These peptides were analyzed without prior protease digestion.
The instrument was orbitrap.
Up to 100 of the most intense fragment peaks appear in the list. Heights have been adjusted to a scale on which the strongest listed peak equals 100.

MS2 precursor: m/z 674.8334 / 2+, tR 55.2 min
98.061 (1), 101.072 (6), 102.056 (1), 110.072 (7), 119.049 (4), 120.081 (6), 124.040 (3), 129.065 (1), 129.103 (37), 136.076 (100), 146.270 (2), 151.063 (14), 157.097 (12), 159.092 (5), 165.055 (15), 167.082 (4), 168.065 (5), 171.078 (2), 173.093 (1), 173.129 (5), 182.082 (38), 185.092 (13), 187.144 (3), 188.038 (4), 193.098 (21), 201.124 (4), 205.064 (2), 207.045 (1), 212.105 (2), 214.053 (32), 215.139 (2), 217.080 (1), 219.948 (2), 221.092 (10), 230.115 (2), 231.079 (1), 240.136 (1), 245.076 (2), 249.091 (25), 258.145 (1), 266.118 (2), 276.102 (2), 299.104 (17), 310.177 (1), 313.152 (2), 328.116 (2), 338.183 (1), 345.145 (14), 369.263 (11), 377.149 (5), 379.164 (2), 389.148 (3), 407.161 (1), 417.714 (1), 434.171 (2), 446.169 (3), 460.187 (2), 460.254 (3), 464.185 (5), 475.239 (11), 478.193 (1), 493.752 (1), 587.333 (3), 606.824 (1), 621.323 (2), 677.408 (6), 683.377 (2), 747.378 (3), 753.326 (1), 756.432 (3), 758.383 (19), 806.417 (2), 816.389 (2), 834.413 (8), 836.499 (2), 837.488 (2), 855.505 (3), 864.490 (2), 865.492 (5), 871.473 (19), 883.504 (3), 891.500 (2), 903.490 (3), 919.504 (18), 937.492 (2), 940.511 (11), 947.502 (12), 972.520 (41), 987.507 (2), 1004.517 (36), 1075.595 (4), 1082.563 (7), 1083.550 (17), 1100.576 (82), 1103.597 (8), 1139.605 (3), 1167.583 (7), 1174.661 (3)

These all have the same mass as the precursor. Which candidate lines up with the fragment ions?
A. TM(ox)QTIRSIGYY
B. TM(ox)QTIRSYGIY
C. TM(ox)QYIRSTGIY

Answer A: TM(ox)QTIRSIGYY. Matched b and y fragment ions: 15 for A, 12 for B and 6 for C.

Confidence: 99%
Fragment annotation:
imm Q	101.072
imm Y	136.076
internal SI-CO	173.129
y1	182.082
b2-CH4SO	185.092
internal TI-CO	187.144
internal SI	201.124
internal QT-H2O	212.105
internal TI	215.139
a2	221.092
internal QT	230.115
b2-H2O	231.079
internal SIG-H2O	240.136
b2	249.091
internal SIG	258.145
internal M(ox)Q	276.102
b3-CH4SO	313.152
y2	345.145
b3	377.149
b7++	417.714
b4-H2O	460.187
b4	478.193
b9-H2O++	493.752
b6	747.378
y6	758.383
a7	806.417
b7	834.413
y7	871.473
b8-CH4SO	883.504
a8	919.504
b8	947.502
y8	972.520
b9-NH3	987.507
b9	1004.517
y9-H2O	1082.563
y9-NH3	1083.550
y9	1100.576
b10	1167.583